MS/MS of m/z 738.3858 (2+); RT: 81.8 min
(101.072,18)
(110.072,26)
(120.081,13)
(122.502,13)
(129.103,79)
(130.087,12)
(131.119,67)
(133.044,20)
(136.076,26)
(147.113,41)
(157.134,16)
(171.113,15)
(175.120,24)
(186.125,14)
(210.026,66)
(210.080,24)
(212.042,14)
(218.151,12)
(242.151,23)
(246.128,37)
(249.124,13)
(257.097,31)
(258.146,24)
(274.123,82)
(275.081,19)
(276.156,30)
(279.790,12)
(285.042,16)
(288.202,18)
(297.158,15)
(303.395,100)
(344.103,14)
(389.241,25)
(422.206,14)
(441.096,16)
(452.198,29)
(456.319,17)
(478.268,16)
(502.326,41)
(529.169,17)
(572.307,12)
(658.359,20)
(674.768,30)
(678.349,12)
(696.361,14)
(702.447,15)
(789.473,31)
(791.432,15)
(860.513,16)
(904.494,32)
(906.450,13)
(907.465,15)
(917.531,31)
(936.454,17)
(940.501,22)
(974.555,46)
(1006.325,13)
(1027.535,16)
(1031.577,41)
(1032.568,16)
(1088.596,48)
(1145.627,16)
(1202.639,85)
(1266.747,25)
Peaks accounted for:
- 147.113: y1
- 276.156: y2
- 389.241: y3
- 502.326: y4
- 702.447: y6
- 789.473: y7
- 860.513: y8
- 917.531: y9
- 974.555: y10
- 1031.577: y11
- 1088.596: y12
- 1202.639: y13
- 274.123: b2
- 129.103: y1-H2O
- 130.087: y1-NH3
- 258.146: y2-H2O
- 246.128: a2
- 133.044: C(cam) immonium
Assignment: IC[Carbamidomethyl]NGGGGASSILIEK
Probability correct: 0.99
Molecular formula: C61H106N18O22S | Bond coverage: 12 of 14 | Precursor neutral mass: 1474.757 Da | Stretches of unproven order: I1-C2, S10-I11

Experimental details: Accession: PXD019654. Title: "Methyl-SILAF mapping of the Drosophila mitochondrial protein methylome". organism=Drosophila melanogaster. Proteins were digested with trypsin. MS2 fragmentation method: HCD.